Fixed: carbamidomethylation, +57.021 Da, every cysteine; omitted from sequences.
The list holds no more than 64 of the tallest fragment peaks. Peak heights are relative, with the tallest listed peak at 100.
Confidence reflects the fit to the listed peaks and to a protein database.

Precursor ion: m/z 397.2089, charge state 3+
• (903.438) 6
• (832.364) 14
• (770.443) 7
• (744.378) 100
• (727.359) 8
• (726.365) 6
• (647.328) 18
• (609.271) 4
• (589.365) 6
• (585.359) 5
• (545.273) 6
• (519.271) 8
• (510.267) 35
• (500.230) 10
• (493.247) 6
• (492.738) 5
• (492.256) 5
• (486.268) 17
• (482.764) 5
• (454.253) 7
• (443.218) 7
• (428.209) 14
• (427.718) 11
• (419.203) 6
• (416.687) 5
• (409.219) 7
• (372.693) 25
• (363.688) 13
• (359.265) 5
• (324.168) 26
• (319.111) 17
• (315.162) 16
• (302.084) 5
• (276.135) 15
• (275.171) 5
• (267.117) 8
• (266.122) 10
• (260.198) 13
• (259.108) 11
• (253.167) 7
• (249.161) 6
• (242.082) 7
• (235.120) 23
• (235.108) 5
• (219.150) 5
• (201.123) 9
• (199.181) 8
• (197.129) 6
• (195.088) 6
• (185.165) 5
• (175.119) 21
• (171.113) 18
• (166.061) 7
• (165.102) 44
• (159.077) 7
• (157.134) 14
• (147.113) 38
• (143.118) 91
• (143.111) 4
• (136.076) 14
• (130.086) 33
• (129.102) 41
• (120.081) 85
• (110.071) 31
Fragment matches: 175.119 y1, 409.219 y3, 510.267 y4, 647.328 y5, 324.168 y5(2+), 744.378 y6, 372.693 y6(2+), 171.113 b2, 492.256 y4-18, 315.162 y5-18(2+), 726.365 y6-18, 363.688 y6-18(2+), 427.718 y7-18(2+), 428.209 y7-17(2+), 143.118 a2, 235.108 int(FS), 235.120 int(PH), 276.135 int(FQ), 110.071 imm H, 120.081 imm F
Leading candidate: AVFQPHTFSR
P(correct): 99%
Modified residues: none
Monoisotopic mass: 1188.6040 Da
Precursor mass error: +0.7 ppm
Matched intensity: 55%
Bond coverage: 6 of 9
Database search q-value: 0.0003
Protein: UDP-N-acetylmuramate--L-alanine ligase (murC, A0A857DGT9)
Protein positions: 349-358
Order taken from the database: A1-V2, F3-Q4, F8-S9

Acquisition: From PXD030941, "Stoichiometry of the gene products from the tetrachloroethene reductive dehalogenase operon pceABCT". organism=Dehalobacter restrictus. Proteins were digested with trypsin. The instrument was Orbitrap Exploris 480, and the fragmentation method was HCD.